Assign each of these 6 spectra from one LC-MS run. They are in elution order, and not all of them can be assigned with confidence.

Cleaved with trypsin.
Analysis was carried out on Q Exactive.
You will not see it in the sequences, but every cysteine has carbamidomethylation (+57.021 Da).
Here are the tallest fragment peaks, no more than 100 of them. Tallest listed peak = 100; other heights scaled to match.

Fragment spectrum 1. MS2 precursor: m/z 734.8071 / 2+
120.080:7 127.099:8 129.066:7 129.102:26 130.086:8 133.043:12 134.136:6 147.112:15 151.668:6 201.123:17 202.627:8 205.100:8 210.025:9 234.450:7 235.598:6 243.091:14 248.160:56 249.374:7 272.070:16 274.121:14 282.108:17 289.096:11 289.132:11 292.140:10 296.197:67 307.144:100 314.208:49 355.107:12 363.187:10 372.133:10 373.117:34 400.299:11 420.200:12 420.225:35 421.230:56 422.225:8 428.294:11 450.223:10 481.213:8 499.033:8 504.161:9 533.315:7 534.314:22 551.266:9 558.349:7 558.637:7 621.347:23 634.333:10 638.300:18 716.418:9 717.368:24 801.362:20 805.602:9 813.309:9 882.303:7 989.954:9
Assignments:
y1: 147.112
y2: 248.160
y3: 363.187
y4: 450.223
y5: 551.266
y6: 638.300
y7: 801.362
b2: 289.096
y1-H2O: 129.102
y1-NH3: 130.086
b2-NH3: 272.070
b3-H2O: 372.133
b3-NH3: 373.117
b4-NH3: 504.161
b6-H2O: 813.309
imm(F): 120.080
imm(C(cam)): 133.043
Rank 1: QCTMFYSTSN(+0.98)TK - very strong
Monoisotopic mass: 1467.6010 Da | Precursor error: -0.9 ppm | Matched intensity: 30% | Bond coverage: 8 of 11 | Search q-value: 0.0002

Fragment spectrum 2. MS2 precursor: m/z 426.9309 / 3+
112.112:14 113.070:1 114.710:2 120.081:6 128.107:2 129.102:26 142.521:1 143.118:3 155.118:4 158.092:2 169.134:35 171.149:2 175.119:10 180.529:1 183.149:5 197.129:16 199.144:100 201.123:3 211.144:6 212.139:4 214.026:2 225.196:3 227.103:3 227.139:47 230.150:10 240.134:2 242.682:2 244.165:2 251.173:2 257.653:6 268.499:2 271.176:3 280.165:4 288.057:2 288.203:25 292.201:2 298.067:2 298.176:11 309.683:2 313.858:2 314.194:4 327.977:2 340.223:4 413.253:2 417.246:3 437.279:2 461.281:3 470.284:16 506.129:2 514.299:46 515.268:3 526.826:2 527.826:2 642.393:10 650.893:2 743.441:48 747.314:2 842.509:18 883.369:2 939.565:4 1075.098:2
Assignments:
y1: 175.119
y2: 288.203
y3: 417.246
y4: 514.299
y4++: 257.653
y5: 642.393
y6: 743.441
y7: 842.509
y8: 939.565
y8++: 470.284
y8+++: 313.858
y9++: 526.826
b2: 227.139
b3: 340.223
b4: 437.279
y1-NH3: 158.092
y2-NH3: 271.176
y8-H2O++: 461.281
a2: 199.144
internal PV-CO: 169.134
internal LP-CO: 183.149
internal PV: 197.129
internal VT: 201.123
internal LP: 211.144
internal TK-H2O: 212.139
internal PE: 227.103
internal TK: 230.150
internal PVT-H2O: 280.165
internal PVT: 298.176
Rank 1: (+26.02)-SLLPVTKPEIR - moderate

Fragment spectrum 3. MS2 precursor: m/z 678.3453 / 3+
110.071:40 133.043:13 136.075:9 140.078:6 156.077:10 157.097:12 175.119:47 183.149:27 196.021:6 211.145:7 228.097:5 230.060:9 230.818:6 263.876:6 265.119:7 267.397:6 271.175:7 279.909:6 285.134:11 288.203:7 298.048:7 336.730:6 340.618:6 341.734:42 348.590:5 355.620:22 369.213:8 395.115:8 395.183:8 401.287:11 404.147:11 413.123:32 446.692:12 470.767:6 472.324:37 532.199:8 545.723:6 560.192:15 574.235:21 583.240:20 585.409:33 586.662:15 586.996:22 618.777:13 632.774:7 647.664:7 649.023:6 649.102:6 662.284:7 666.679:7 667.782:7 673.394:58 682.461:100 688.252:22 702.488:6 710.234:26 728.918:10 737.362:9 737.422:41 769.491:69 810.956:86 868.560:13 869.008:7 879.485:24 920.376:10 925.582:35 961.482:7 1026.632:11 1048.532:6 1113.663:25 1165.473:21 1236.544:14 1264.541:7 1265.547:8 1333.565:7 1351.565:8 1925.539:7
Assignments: no assignments
Rank 1: unknown

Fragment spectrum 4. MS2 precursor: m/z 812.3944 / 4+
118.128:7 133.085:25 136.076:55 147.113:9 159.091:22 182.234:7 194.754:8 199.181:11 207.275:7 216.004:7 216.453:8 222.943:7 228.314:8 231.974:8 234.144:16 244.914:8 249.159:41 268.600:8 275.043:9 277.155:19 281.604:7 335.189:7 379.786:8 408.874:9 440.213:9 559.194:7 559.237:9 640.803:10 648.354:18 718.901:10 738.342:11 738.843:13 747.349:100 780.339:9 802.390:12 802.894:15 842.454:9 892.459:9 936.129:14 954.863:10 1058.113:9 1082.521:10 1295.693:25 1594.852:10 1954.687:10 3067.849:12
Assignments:
y1: 147.113
y2: 234.144
y11: 1295.693
y11++: 648.354
y13: 1594.852
b2: 277.155
b3: 440.213
a2: 249.159
imm(Y): 136.076
imm(W): 159.091
Rank 1: LYYPSQDDDHSDTLWIPNKEYFLGLSK picked at isotope +2 - weak

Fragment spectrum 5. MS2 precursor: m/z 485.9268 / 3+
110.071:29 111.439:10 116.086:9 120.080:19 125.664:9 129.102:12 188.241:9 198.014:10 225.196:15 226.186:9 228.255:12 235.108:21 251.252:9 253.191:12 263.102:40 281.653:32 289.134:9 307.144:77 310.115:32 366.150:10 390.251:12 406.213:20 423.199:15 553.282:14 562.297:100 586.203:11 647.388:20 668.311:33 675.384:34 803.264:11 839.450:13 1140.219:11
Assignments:
y2: 307.144
y3: 406.213
y4: 553.282
y5: 668.311
b2: 253.191
b3: 390.251
b5: 562.297
b5++: 281.653
b6: 675.384
y1-H2O: 129.102
y2-H2O: 289.134
a2: 225.196
a6: 647.388
internal DF-CO: 235.108
internal DF: 263.102
internal HGD: 310.115
internal LHGD: 423.199
imm(H): 110.071
imm(F): 120.080
Rank 1: (+26.02)-ILHGDLIDFVCK - strong
Monoisotopic mass: 1454.7592 Da | Precursor error: -0.4 ppm | Matched intensity: 80% | Bond coverage: 8 of 11 | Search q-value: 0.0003

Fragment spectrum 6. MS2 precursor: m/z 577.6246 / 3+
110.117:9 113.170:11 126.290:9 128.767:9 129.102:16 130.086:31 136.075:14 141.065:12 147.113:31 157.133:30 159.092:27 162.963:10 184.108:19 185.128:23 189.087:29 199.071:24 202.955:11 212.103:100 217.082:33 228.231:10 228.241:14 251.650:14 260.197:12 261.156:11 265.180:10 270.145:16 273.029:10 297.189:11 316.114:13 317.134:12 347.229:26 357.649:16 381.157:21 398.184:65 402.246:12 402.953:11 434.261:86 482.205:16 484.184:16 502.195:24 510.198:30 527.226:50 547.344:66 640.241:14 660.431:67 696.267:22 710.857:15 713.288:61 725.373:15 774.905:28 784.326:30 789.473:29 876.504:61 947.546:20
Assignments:
y1: 147.113
y2: 260.197
y3: 347.229
y4: 434.261
y5: 547.344
y6: 660.431
y7: 789.473
y8: 876.504
y9: 947.546
b2: 212.103
b3: 398.184
b4: 527.226
b6: 713.288
b7: 784.326
y1-H2O: 129.102
y1-NH3: 130.086
b3-NH3: 381.157
b4-NH3: 510.198
b6-NH3: 696.267
a2: 184.108
internal SE-CO: 189.087
internal SE-H2O: 199.071
internal SE: 217.082
internal EEG: 316.114
internal WEEG: 502.195
imm(W): 159.092
Rank 1: (+26.02)-ANWEEGAASELLSSLK - strong
Monoisotopic mass: 1729.8523 Da | Precursor error: -0.2 ppm | Matched intensity: 72% | Bond coverage: 13 of 15 | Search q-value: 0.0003